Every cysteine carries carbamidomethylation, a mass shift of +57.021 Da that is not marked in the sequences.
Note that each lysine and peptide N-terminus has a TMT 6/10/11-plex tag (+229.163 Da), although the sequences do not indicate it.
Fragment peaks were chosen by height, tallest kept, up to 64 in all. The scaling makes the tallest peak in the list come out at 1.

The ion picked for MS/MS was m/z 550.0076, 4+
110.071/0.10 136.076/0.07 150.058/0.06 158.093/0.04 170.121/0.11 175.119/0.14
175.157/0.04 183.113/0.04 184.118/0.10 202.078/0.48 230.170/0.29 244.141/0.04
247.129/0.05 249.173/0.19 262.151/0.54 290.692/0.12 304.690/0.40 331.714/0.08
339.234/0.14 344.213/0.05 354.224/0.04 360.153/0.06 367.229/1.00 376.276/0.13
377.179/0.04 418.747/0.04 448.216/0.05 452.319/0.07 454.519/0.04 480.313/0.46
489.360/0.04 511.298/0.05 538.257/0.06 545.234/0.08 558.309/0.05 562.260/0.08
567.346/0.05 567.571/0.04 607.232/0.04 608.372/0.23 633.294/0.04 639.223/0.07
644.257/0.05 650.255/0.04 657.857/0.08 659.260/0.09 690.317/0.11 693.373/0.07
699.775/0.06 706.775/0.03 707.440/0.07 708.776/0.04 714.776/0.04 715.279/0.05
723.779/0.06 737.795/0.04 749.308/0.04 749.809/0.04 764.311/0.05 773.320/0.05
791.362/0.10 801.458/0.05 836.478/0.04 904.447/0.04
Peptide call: no peptide assigned
Neutral mass: 2196.001 Da

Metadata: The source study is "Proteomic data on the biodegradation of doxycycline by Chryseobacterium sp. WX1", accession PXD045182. Sample: Chryseobacterium sp. P567. The sample: strain: WX1; material: cells; time: 24 h; medium: doxycycline degradation medium. Cleavage enzyme: trypsin. Measured on Orbitrap Exploris 480 (HCD).